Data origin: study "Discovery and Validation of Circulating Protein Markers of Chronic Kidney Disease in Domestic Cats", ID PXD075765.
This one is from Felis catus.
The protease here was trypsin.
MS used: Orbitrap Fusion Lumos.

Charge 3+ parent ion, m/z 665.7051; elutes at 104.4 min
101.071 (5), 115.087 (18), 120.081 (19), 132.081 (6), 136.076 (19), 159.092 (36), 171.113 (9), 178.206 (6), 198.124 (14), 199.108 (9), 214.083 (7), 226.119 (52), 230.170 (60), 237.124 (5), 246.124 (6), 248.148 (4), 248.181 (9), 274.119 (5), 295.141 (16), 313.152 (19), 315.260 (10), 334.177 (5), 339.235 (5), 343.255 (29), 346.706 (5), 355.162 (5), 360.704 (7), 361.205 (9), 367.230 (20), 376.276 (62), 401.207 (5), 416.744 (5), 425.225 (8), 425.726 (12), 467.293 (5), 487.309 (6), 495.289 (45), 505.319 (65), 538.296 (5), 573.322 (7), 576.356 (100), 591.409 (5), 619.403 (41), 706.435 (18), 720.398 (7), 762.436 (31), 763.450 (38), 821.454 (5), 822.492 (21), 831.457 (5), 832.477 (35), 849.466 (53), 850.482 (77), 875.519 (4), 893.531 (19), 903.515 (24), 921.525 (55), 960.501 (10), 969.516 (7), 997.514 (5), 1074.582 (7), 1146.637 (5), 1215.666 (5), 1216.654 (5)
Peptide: [TMT6plex]-IYISGSAPQSWAEK[TMT6plex] (confidence 0.99)
Mods: a TMT 6/10/11-plex tag on the N-terminus and a TMT 6/10/11-plex tag on K14; Molecular formula: C86[13C]8H145N19[15N]2O26; Calculated mass: 1994.0879 Da; Precursor error: +2.8 ppm; Protein: SMB domain-containing protein (VTN, A0ABI8A335); Position in protein: 345-358; Order taken from the database: Y2-I3, P8-Q9
Annotation: 101.07 -> Q immonium, 136.08 -> Y immonium, 159.09 -> W immonium, 198.12 -> internal PQ-CO, 226.12 -> internal PQ, 230.17 -> cleaved tag, 246.12 -> internal SW-CO, 274.12 -> internal SW, 295.14 -> internal PQS-H2O, 313.15 -> internal PQS, 315.26 -> a1, 343.26 -> b1, 376.28 -> y1, 487.31 -> y2-H2O, 505.32 -> y2, 576.36 -> y3, 591.41 -> a3, 619.40 -> b3, 706.44 -> b4, 762.44 -> y4, 763.45 -> b5, 822.49 -> a6, 831.46 -> y5-H2O, 832.48 -> b6-H2O, 849.47 -> y5, 850.48 -> b6, 893.53 -> a7, 903.52 -> b7-H2O, 921.53 -> b7, 960.50 -> y6-NH3, 1074.58 -> y7, 1146.64 -> b9, 1215.67 -> b10-H2O, 1216.65 -> b10-NH3